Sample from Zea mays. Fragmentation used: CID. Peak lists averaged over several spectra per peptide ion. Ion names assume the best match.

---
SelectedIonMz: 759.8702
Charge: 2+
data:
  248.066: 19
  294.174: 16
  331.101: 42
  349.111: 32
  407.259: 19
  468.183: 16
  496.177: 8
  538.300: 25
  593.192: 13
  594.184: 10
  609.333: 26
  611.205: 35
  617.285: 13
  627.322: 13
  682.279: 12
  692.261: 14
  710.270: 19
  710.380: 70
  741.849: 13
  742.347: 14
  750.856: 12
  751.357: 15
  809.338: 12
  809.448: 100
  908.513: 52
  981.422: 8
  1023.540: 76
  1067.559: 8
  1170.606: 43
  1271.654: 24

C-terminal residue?
Lysine, written K.

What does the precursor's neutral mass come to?
Taking the proton mass 1.00728 off the m/z and then multiplying by 2 gives 1517.726 Da.

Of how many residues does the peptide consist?
Length: 13 residues.

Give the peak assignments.
294.174 y2 | 407.259 y3 | 538.300 y4 | 609.333 y5 | 710.380 y6 | 809.448 y7 | 908.513 y8 | 1023.540 y9 | 1170.606 y10 | 1271.654 y11 | 248.066 b2 | 349.111 b3 | 496.177 b4 | 611.205 b5 | 710.270 b6 | 809.338 b7 | 981.422 b9 | 627.322 y11-H2O++ | 331.101 b3-H2O | 593.192 b5-H2O | 692.261 b6-H2O | 468.183 a4 | 682.279 a6 | 750.856 precursor-H2O++ | 751.357 precursor-H2O++ M+1

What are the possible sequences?
C(+57.02)STFDVVTAMIFK
Assignment confidence: 99%

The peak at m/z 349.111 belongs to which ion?
m/z 349.111 represents b3, namely the first 3 residues (CST), charge 1+.

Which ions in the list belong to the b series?
b2, b3, b4, b5, b6, b7 and b9.

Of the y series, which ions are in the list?
y2, y3, y4, y5, y6, y7, y8, y9, y10 and y11.

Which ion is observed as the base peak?
m/z 809.448 is due to y7, that is, the last 7 residues (VTAMIFK), charge 1+.